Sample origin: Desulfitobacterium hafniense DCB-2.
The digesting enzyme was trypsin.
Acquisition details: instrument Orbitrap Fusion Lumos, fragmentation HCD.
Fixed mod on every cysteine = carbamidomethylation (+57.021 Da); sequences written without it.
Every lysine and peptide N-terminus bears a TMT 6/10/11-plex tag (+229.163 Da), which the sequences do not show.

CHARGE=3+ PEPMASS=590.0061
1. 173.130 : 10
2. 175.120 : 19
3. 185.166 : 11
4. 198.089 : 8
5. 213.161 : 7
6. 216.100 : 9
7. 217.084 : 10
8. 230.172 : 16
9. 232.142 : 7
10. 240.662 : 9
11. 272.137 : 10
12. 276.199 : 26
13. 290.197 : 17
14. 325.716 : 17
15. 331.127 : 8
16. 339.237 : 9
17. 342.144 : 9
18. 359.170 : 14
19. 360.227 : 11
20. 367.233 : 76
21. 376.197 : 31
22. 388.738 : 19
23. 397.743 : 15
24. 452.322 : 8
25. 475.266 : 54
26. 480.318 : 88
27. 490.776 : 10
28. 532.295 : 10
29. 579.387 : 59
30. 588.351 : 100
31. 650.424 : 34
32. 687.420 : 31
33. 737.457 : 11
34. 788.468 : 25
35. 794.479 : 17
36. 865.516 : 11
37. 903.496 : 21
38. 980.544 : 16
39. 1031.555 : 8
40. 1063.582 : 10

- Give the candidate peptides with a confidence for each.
  HLVASGADTVLVSNR
Reliability: firm, 99%

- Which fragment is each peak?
  y1 (175.12), int(LV-CO) (185.17), int(ASG-H2O) (198.09), int(LV) (213.16), int(ASG) (216.10), int(DT) (217.08), whole tag (230.17), b2 2+ (240.66), y2-NH3 (272.14), b3 2+ (290.20), b4 2+ (325.72), int(SGAD) (331.13), a1 (339.24), y3-NH3 (359.17), b5-H2O 2+ (360.23), b1 (367.23), y3 (376.20), b6-H2O 2+ (388.74), b6 2+ (397.74), a2 (452.32), y4 (475.27), b2 (480.32), b8 2+ (490.78), b9-H2O 2+ (532.30), b3 (579.39), y5 (588.35), b4 (650.42), y6 (687.42), b5 (737.46), y7 (788.47), b6 (794.48), b7 (865.52), y8 (903.50), b8 (980.54), y10 (1031.56), b9-H2O (1063.58)

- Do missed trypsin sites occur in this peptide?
  No, none.

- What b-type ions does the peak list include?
  b1, b2, b3, b4, b5, b6, b7 and b8.

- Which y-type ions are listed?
  y1, y3, y4, y5, y6, y7, y8 and y10.